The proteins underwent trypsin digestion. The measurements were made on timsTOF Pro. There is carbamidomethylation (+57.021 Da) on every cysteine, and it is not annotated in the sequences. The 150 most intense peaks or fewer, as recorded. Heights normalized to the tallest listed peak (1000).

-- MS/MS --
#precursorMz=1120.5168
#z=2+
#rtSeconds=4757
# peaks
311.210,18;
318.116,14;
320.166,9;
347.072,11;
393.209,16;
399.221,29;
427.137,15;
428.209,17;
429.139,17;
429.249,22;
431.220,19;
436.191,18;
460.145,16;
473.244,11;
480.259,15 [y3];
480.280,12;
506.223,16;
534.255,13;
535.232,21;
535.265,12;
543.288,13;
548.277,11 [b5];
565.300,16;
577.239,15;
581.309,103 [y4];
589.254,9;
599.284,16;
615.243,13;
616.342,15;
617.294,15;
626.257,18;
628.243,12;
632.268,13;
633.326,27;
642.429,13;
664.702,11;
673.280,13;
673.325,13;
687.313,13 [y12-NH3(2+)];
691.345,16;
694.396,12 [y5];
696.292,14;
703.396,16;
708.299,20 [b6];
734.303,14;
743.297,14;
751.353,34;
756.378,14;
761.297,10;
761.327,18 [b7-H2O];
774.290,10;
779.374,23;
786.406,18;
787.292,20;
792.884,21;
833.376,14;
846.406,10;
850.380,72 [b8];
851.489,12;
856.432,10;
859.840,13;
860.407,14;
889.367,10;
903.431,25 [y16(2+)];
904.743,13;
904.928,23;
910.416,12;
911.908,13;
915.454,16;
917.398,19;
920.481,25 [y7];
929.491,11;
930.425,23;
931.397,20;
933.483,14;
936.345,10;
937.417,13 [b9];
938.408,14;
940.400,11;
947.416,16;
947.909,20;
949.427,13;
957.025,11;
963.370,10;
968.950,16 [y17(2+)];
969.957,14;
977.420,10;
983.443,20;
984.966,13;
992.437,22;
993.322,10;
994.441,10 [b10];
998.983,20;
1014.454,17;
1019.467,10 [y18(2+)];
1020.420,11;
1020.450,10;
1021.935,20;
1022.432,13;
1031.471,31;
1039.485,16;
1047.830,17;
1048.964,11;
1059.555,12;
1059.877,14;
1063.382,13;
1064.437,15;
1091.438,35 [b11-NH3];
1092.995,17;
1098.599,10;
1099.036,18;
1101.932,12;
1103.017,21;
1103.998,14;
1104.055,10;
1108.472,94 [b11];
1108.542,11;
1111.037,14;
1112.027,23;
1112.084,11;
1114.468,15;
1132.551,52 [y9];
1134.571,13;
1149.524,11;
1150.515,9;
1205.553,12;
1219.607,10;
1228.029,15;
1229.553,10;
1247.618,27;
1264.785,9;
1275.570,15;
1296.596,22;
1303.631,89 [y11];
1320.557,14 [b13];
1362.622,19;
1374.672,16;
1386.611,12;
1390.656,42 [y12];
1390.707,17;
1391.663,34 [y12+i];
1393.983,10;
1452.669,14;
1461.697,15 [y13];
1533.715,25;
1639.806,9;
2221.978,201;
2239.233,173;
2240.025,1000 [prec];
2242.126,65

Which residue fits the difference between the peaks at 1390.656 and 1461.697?
A residue mass of 71.037, that of alanine (A), matches the observed gap of 71.041.

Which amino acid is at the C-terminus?
Lysine (K)

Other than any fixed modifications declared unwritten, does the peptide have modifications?
No reportable modification.

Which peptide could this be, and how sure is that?
TTTMLCAASGNPDPEITWFK
Posterior probability: 99%

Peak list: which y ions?
y3, y4, y5, y7, y9, y11, y12, y13, y16, y17 and y18.

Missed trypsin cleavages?
None present.

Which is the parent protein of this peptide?
Receptor-type tyrosine-protein phosphatase F (LOC113114728, A0A6P6QYG7, Carassius auratus), residues 174 to 193; it is shared, with other genes numbering 59.